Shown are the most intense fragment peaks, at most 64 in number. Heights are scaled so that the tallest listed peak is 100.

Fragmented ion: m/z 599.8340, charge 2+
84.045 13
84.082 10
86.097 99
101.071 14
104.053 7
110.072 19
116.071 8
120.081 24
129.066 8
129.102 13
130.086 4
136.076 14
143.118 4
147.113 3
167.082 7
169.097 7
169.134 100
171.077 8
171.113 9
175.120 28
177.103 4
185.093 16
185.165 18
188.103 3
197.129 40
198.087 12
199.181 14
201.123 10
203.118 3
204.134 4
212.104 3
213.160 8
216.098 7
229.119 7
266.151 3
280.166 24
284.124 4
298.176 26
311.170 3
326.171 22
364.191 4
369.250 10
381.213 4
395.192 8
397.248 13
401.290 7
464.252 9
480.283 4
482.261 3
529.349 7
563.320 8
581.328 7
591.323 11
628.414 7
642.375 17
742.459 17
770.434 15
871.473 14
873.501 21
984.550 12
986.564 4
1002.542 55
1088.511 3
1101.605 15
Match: PVEMNVQIIR (confidence 99%)
PTMs: none; Chemical formula: C52H91N15O15S; Explained intensity: 56%; Backbone bonds with an ion: 8 of 9; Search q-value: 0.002; Protein: Acetylglutamate kinase (argB, A1B0E7); Precursor neutral mass: 1197.653 Da
Marked peaks: a2 at 169.13 | immonium L/I at 86.10 | y8 at 1002.54 | b2 at 197.13 | y1 at 175.12 | a3 at 298.18 | b3 at 326.17 | y7 at 873.50 | y6 at 742.46 | y9 at 1101.61 | immonium Q at 101.07 | immonium E-18 at 84.05 | prec-17(2+) at 591.32 | int(VE-28) at 201.12 | y5 at 628.41 | int(VE) at 229.12 | y4 at 529.35 | immonium M at 104.05 | y3 at 401.29

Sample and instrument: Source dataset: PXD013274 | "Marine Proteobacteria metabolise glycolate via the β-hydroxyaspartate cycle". organism=Paracoccus denitrificans PD1222. The sample: strain: PD1222; material: cells; time: mid-exponential phase; extract: SDS lysate, tryptic peptides (SP3). Proteolysis was carried out with trypsin. Instrument for these spectra: Q Exactive.